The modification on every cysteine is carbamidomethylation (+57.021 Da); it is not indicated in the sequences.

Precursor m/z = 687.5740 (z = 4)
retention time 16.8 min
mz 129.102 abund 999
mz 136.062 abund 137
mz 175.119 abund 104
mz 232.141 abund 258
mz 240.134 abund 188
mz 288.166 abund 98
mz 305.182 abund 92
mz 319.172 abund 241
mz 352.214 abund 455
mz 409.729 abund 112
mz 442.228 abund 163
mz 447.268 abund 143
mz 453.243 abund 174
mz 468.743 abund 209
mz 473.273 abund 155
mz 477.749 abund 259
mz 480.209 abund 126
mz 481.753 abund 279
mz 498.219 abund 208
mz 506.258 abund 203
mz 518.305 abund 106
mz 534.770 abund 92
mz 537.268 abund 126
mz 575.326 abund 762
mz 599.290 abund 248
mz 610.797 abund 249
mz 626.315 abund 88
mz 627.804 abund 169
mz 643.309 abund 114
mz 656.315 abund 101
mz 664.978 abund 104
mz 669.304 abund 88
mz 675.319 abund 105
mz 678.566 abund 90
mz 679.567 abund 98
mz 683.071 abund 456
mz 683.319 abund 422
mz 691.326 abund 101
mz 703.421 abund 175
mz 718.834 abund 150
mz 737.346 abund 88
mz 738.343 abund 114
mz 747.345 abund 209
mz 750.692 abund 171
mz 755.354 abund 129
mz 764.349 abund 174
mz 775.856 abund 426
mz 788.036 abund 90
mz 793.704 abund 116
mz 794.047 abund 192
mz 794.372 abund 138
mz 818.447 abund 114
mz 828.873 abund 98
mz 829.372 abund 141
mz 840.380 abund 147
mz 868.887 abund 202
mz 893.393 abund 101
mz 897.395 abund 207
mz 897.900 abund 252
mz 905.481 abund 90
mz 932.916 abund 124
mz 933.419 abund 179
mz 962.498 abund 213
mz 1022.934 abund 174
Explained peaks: 175.119 -> y1 +R, 319.172 -> y3 +GS, 447.268 -> y4 +K, 518.305 -> y5 +A, 575.326 -> y6 +G, 288.166 -> y6(2+), 703.421 -> y7 +K, 352.214 -> y7(2+), 818.447 -> y8 +D, 409.729 -> y8(2+), 905.481 -> y9 +S, 453.243 -> y9(2+), 962.498 -> y10 +G, 481.753 -> y10(2+), 610.797 -> y12(2+) +EE, 675.319 -> y13(2+) +E, 718.834 -> y14(2+) +S, 747.345 -> y15(2+) +G, 775.856 -> y16(2+) +G, 840.380 -> y17(2+) +E, 868.887 -> y18(2+) +G, 897.395 -> y19(2+) +G, 932.916 -> y20(2+) +A, 664.978 -> y21(3+) +K, 750.692 -> y23(3+) +KE, 793.704 -> y24(3+) +E, 498.219 -> b4, 626.315 -> b5 +K, 755.354 -> b6 +E, 442.228 -> b7(2+) +K, 477.749 -> b8(2+) +A, 506.258 -> b9(2+) +G, 534.770 -> b10(2+) +G, 599.290 -> b11(2+) +E, 627.804 -> b12(2+) +G, 656.315 -> b13(2+) +G, 764.349 -> b15(2+) +SE, 828.873 -> b16(2+) +E, 893.393 -> b17(2+) +E, 1022.934 -> b20(2+) +GSD, 537.268 -> y11-18(2+), 480.209 -> b4-18, 737.346 -> b6-18, 468.743 -> b8-18(2+), 683.071 -> parent-18(4+), 683.319 -> parent-17(4+), 829.372 -> b16(2+) 13C, 897.900 -> y19(2+) 13C, 933.419 -> y20(2+) 13C
Possible identities:
#1 (pyro)-QEKEKEKAGGEGGSEEEGSDKGAKGSR	very high
Modified residues: cyclisation to pyroglutamate on the N-terminus; Chemical formula: C109H179N35O48; From protein: Neurofilament medium polypeptide (NEFM, P07197); Residues: 770-796; Observed mass: 2746.267 Da; Residues whose order the peaks leave open: Q1-K3, G25-S26

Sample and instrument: Sample origin: Homo sapiens. The sample: clinical group: histologically normal; time: adult; material: frontal cortex; extract: basic reversed-phase peptide fractionation; method: basic reversed-phase fractionation, LTQ Orbitrap Elite; fraction: 01. Method used for fragmentation: HCD.